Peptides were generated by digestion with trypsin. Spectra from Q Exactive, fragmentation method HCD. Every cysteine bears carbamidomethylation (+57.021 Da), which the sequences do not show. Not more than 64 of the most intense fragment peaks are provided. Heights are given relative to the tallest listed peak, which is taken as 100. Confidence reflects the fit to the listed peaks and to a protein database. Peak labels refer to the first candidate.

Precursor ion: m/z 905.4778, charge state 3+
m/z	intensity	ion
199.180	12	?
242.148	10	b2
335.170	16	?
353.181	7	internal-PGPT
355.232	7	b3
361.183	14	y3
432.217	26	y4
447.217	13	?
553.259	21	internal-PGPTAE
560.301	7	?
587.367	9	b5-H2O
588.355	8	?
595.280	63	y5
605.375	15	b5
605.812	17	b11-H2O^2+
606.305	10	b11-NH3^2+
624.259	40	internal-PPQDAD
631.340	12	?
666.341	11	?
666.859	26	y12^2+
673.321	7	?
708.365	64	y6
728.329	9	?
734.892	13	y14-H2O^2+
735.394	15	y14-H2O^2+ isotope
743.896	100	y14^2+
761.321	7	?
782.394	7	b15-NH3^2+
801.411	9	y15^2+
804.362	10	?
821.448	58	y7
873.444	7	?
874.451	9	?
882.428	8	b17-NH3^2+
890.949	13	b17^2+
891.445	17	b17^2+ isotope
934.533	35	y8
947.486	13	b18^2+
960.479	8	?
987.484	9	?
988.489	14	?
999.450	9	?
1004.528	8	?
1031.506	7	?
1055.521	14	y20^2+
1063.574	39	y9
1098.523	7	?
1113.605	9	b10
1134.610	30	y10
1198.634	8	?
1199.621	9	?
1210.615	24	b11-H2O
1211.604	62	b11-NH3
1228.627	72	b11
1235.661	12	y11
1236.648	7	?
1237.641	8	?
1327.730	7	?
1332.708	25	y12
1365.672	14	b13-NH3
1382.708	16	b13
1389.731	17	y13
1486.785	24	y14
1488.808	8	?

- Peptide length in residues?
  25 amino acid residues.

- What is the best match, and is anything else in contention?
  QLLLHPPQDADPGPTAELLLYAADR
Estimated confidence: secure, 99%
Next best: none close

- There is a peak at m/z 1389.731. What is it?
  m/z 1389.731, ion y13, the last 13 residues (GPTAELLLYAADR), charge 1+.

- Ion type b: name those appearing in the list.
  b2, b3, b5, b10, b11, b13, b17 and b18.

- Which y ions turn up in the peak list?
  y3, y4, y5, y6, y7, y8, y9, y10, y11, y12, y13, y14, y15 and y20.